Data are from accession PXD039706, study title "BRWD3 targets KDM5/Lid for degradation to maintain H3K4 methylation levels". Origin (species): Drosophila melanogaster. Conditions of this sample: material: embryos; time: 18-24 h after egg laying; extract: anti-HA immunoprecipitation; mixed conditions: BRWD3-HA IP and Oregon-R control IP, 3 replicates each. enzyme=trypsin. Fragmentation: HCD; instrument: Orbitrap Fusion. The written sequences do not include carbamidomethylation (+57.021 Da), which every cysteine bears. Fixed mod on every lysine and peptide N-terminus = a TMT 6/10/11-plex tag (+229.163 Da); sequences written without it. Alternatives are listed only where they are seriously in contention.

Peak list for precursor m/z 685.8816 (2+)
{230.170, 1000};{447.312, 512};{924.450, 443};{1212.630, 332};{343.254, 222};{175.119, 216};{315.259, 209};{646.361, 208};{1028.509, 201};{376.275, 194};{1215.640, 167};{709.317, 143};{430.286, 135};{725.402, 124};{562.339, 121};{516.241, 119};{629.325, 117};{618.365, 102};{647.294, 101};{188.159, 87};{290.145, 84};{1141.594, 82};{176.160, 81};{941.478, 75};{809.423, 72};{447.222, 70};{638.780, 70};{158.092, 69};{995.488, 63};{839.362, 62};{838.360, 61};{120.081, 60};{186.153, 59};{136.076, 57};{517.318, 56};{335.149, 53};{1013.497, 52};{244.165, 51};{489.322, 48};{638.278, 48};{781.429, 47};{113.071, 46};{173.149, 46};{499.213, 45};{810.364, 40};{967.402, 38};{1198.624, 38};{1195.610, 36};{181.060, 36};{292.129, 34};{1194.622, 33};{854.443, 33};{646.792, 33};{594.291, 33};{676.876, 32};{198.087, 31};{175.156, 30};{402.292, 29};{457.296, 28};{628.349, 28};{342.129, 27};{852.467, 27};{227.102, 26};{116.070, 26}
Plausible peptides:
- LSSEYDAK: 0.99
Mods: only the fixed ones
Backbone bonds with an ion: 7 of 7
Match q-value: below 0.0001
Protein match: Lamin Dm0 (Lam, P08928)
Organism: Drosophila melanogaster
Residues the ladder does not order: none
Ions assigned: 136.076 = Imm-Y, 230.170 = whole tag, 315.259 = a1+, 343.254 = b1+, 376.275 = y1+, 402.292 = a2+, 430.286 = b2+, 447.312 = y2+, 489.322 = a3+, 517.318 = b3+, 562.339 = y3+, 618.365 = a4+, 628.349 = b4-H2O+, 646.361 = b4+, 676.876 = p-H2O++, 725.402 = y4+, 781.429 = a5+, 809.423 = b5+, 854.443 = y5+, 924.450 = b6+, 941.478 = y6+, 995.488 = b7+, 1028.509 = y7+